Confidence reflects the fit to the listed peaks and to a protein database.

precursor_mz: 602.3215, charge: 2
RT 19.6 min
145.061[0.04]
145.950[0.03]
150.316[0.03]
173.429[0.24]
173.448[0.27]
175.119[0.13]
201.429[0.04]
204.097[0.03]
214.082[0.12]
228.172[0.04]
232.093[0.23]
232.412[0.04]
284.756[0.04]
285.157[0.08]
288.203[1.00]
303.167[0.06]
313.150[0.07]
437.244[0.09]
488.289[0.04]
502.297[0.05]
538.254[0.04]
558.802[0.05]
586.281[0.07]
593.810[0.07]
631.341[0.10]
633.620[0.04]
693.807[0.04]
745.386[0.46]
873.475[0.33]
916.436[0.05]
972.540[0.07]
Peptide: SGSVKNEVDLR
Certainty: 0.99
Elemental formula: C49H86N16O19; Calculated mass: 1202.6255 Da; Matched intensity: 74%; Bond coverage: 9 of 10; Protein: Endonuclease MutS2 (mutS2, Q189Q3); Position in protein: 710-720; Neutral mass: 1202.628 Da; Order not fixed by the main ion series: V8-D9
Matched peaks:
145.061[0.04] "b2"
145.950[0.03] "?"
150.316[0.03] "?"
173.429[0.24] "?"
173.448[0.27] "?"
175.119[0.13] "y1"
201.429[0.04] "?"
204.097[0.03] "a3"
214.082[0.12] "b3-H2O"
228.172[0.04] "int. VK"
232.093[0.23] "b3"
232.412[0.04] "?"
284.756[0.04] "?"
285.157[0.08] "?"
288.203[1.00] "y2"
303.167[0.06] "?"
313.150[0.07] "b4-H2O"
437.244[0.09] "y7^2+"
488.289[0.04] "?"
502.297[0.05] "y4"
538.254[0.04] "?"
558.802[0.05] "y10^2+"
586.281[0.07] "?"
593.810[0.07] "parent-NH3^2+"
631.341[0.10] "y5"
633.620[0.04] "?"
693.807[0.04] "?"
745.386[0.46] "y6"
873.475[0.33] "y7"
916.436[0.05] "b9"
972.540[0.07] "y8"

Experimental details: The sample analysed here came from Clostridioides difficile 630. Experimental condition: strain: 630; material: cell lysate; extract: RNA-bait pull-down eluate (streptavidin beads). Cleavage enzyme: trypsin. The instrument in this experiment was Orbitrap Fusion; ions were fragmented by HCD.